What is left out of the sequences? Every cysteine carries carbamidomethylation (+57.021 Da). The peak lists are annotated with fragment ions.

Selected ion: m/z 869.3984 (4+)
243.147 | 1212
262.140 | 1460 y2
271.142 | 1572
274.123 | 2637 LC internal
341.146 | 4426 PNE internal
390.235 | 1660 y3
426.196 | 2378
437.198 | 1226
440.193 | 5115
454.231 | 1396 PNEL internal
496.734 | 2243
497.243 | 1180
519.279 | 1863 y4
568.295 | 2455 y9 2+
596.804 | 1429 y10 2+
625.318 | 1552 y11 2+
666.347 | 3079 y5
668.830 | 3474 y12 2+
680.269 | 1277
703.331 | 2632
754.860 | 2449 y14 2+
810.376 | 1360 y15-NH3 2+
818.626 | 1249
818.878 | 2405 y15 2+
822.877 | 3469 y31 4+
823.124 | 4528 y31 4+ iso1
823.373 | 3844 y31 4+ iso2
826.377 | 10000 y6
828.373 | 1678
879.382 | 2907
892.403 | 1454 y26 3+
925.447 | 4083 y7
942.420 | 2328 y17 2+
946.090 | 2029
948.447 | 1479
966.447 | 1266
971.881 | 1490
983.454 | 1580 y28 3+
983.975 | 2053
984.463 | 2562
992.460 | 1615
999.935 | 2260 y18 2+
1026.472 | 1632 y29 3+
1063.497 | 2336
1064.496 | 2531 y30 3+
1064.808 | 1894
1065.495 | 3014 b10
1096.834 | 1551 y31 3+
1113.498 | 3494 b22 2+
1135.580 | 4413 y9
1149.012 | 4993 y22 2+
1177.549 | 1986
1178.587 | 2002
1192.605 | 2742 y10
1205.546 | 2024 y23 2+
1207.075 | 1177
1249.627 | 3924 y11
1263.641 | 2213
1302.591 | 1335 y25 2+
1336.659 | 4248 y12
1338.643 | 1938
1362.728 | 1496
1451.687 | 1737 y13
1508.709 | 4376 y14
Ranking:
1. VSPNELCAGHLAGGIDSCQGDSGGPLVCFEKDK: very strong
Modifications: only the fixed ones; Elemental formula: C144H228N42O52S3; Cleavages seen: 23 of 32; Order taken from the database: V1-S2, L6-C7, G9-H10, A12-I15, S17-C18, P25-L26, D32-K33

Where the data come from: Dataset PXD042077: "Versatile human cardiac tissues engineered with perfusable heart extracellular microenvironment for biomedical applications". Sample: Sus scrofa domesticus. Experimental condition: material: decellularized heart extracellular matrix hydrogel. Protease: trypsin. MS2 spectra: HCD, acquired on Q Exactive HF.